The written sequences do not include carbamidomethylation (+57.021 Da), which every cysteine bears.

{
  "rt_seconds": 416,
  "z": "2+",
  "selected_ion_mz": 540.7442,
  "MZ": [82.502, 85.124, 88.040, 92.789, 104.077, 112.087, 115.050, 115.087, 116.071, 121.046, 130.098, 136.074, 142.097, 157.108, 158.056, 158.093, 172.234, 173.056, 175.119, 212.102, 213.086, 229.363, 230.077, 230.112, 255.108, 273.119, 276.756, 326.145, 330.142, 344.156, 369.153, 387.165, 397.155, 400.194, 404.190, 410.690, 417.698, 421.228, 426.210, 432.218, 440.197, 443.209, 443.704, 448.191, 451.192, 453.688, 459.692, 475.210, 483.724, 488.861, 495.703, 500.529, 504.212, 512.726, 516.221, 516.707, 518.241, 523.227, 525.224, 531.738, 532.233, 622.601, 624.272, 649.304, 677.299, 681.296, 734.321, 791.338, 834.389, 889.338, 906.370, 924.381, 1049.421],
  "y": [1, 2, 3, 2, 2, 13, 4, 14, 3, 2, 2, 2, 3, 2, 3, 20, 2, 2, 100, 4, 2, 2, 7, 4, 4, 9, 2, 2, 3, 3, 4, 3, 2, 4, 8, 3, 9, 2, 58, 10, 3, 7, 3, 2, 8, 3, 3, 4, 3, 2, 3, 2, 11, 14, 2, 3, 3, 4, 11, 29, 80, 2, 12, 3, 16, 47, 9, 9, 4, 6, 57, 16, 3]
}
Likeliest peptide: GGDR(me)GGYGGDR (confident)
Theoretical neutral mass: 1079.4744 Da | Precursor error: -0.5 ppm | Share of listed intensity explained: 74% | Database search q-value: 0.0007 | Protein's organism: Homo sapiens | Order not fixed by the main ion series: G6-Y7
Ion assignments: 88.040 = immonium D; 112.087 = immonium R-NH3; 115.050 = b2; 136.074 = immonium Y; 157.108 = y1-H2O; 158.093 = y1-NH3; 173.056 = int. GD; 175.119 = y1; 230.077 = b3; 273.119 = y2-NH3; 330.142 = y3-NH3; 387.165 = y4-NH3; 400.194 = b4; 404.190 = y4; 417.698 = y8-NH3++; 426.210 = y8++; 453.688 = b10++; 475.210 = y9-NH3++; 483.724 = y9++; 531.738 = precursor-H2O++; 532.233 = precursor-NH3++; 624.272 = y6; 649.304 = a7; 677.299 = b7; 681.296 = y7; 734.321 = b8; 791.338 = b9; 834.389 = y8-NH3; 889.338 = b10-NH3; 906.370 = b10

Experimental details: Sample species: Homo sapiens. Proteolysis: trypsin. The data were collected using HCD fragmentation.